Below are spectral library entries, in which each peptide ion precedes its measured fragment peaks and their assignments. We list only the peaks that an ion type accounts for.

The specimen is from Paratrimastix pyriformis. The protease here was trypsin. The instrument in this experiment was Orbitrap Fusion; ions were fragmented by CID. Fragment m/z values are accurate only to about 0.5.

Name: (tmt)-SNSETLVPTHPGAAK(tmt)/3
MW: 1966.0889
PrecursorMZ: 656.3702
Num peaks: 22
336.65 18 y(8)³⁺ or y(5)²⁺
376.27 8 y(1)
431.31 6 b(2)
447.32 6 y(2)
501.23 9 b(3)-NH3 or y(3)-NH3
504.27 55 y(8)²⁺
518.21 10 b(3) or y(3)
575.34 16 y(4)
610.65 6 y(10)²⁺
630.34 8 b(4)-NH3
647.31 17 b(4)
648.29 17 b(10)²⁺
650.36 17 precursor-H2O³⁺
672.32 100 y(5)
673.41 11 y(5) iso1
730.38 6 b(5)-H2O
748.37 12 b(5)
861.51 19 b(6)
960.56 68 b(7)
961.74 7 b(7) iso1
1007.59 14 y(8)
1158.76 14 b(9)
Estimated confidence: very strong